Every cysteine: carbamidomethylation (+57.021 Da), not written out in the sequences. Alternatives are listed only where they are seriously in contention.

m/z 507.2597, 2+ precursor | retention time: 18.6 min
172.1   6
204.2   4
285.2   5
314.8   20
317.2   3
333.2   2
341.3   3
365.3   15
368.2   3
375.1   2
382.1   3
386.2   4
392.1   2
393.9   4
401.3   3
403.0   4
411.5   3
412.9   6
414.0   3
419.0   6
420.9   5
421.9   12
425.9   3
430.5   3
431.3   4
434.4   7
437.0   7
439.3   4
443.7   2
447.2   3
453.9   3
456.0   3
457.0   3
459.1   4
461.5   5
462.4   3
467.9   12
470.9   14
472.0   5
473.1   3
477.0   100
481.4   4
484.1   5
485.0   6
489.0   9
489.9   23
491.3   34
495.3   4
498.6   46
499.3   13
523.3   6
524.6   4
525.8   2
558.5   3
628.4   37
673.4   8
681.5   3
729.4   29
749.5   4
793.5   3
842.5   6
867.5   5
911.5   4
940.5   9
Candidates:
#1 GNLTHGTTGR: 99%
PTMs: none; Calculated mass: 1012.5050 Da; Share of listed intensity explained: 41%; Observed mass: 1012.505 Da
Assigned peaks:
| m/z | ion |
|---|---|
| 172.1 | b2 |
| 285.2 | b3 |
| 314.8 | y6++ |
| 333.2 | y3 |
| 365.3 | y7++ |
| 368.2 | b4-H2O |
| 386.2 | b4 |
| 421.9 | y8++ |
| 491.3 | y5 |
| 495.3 | a5 |
| 498.6 | precursor-H2O++ |
| 523.3 | b5 |
| 628.4 | y6 |
| 681.5 | b7 |
| 729.4 | y7 |
| 842.5 | y8 |

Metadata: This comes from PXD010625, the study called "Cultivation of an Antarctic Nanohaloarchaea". The sample: run type: fraction series; organism: Candidatus Nanohaloarchaeum antarcticus with Halorubrum lacusprofundi (enrichment co-culture); material: cells (whole cell protein extract); extract: SDS-PAGE gel slice, in-gel trypsin digest; fraction: gel slice 52-95 kDa. Proteolytic enzyme: trypsin. Recorded on Orbitrap Fusion Lumos. Fragment masses are of low resolution, good to about 0.5 m/z.